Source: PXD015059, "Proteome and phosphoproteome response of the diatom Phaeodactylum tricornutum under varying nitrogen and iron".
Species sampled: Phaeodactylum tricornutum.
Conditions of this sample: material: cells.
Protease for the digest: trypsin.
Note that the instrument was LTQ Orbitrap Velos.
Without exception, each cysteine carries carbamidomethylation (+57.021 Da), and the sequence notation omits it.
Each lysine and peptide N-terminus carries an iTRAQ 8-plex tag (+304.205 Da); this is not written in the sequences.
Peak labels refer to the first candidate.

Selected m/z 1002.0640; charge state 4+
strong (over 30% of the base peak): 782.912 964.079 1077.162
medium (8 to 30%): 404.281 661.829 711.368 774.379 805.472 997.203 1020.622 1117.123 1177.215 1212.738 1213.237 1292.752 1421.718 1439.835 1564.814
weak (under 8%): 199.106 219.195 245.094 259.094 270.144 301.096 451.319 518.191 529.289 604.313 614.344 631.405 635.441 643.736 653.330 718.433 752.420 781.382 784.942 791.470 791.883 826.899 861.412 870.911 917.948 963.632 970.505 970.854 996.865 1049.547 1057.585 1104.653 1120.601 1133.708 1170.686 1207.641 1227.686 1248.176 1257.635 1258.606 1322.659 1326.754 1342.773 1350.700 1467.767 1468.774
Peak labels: 245.094 is int PM[Oxidation], 404.281 is b1, 451.319 is y1, 518.191 is int PM[Oxidation]ASD, 631.405 is b3, 635.441 is y3, 718.433 is b4, 805.472 is b5, 964.079 is y15++, 1020.622 is y16++, 1049.547 is b7, 1077.162 is y17++, 1104.653 is y8, 1120.601 is b8, 1133.708 is y18++, 1177.215 is y19++, 1207.641 is b9, 1212.738 is y20++, 1213.237 is y20++ iso1, 1292.752 is y21++, 1322.659 is b10, 1421.718 is b11
Suggested sequence: VNLSSPM[Oxidation]ASDVCASLLLPLELLTRPGVTDALK [near certain]
Calculated monoisotopic mass: 4004.2151 Da
Precursor error: +2.9 ppm
Matched intensity: 52%
Backbone bonds with an ion: 18 of 31
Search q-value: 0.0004
Protein match: UBA domain-containing protein (PHATRDRAFT_36043, B7G082)
Species: Phaeodactylum tricornutum